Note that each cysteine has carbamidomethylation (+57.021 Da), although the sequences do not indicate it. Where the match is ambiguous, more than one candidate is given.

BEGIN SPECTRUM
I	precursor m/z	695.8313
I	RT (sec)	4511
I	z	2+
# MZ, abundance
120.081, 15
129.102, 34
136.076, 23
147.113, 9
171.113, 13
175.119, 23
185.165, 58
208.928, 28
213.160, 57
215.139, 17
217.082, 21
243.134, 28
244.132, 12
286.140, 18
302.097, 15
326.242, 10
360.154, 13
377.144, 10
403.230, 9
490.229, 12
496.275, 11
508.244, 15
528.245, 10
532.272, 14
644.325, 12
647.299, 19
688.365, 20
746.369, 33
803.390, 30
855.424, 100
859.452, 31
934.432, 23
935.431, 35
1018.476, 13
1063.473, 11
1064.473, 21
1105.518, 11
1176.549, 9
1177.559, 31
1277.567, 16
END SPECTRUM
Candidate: LGDSYPFDSVYK (0.99)
Molecular formula: C65H91N13O21
Error: +2.0 ppm
Cleavages seen: 6 of 11
Measured neutral mass: 1389.648 Da
Peak labels:
imm F	120.081
y1-H2O	129.102
imm Y	136.076
y1	147.113
b2	171.113
b3	286.140
int(PFD)	360.154
y4	496.275
y7	855.424
b10-H2O	1063.473
y9	1105.518
y11	1277.567

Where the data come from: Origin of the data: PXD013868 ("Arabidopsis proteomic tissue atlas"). Organism: Arabidopsis thaliana. The sample: strain: Columbia-0; genotype: wild type. Protein digestion was performed with trypsin. Fragment spectra were generated by HCD and measured on Q Exactive HF.